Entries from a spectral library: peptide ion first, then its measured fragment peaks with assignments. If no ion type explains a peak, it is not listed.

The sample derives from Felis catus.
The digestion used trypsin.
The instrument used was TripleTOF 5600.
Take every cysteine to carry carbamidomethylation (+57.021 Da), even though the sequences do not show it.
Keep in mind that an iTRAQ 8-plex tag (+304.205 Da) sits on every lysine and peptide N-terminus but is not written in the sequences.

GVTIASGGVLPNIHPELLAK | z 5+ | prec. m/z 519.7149
110.072: 25.4 [immonium H]
145.061: 10.6 [int. SG]
202.083: 21.2 [int. SGG]
212.104: 51.6 [int. PN]
223.154: 4.7 [int. IH-CO]
251.151: 7.7 [int. IH]
273.119: 4.5 [int. ASGG]
305.211: 8.4 [whole tag]
325.188: 39.8 [int. LPN]
340.186: 17.4 [int. PEL]
362.233: 84.5 [b_1]
433.304: 29.1 [a_2]
438.268: 4.7 [int. LPNI]
451.315: 69.5 [y_1]
461.300: 65.3 [b_2]
522.359: 28.0 [y_2]
544.336: 100.0 [b_3-H2O]
547.347: 7.6 [y_7-H2O 2+]
562.344: 71.6 [b_3]
635.443: 6.7 [y_3]
657.420: 4.9 [b_4-H2O]
661.377: 4.9 [y_9-NH3 2+]
675.427: 42.9 [b_4]
688.343: 20.5 [int. PNIHPE]
746.485: 8.3 [b_5]
947.550: 17.9 [b_8]
974.611: 22.7 [y_6]
1435.836: 8.2 [y_10]
Probability correct: 99%